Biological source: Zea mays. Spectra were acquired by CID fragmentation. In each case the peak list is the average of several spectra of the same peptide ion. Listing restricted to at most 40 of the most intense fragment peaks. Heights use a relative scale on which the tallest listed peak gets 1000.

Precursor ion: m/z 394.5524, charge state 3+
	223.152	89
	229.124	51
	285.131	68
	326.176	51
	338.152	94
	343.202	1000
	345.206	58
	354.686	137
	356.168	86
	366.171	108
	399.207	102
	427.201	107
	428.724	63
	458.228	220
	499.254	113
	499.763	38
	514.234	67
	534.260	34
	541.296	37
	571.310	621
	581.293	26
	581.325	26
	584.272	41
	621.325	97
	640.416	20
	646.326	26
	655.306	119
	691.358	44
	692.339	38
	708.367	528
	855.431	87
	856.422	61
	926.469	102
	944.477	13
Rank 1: ALAAFHLDPAR
Confidence in the match: 0.99
Mods: none | Formula: C54H84N16O14 | Theoretical neutral mass: 1180.6353 Da | Cleavages seen: 7 of 10 | Residues whose order the peaks leave open: A1-L2, P9-R11
Interpreted peaks:
y3: 343.202
y4: 458.228
y5: 571.310
y6: 708.367
y6(2+): 354.686
y7: 855.431
y8: 926.469
y9(2+): 499.254
y2-NH3: 229.124
y3-NH3: 326.176
FH internal: 285.131
AFH internal: 356.168
HLD internal: 366.171
AAFH internal: 427.201
y9(2+) iso1: 499.763
y7 iso1: 856.422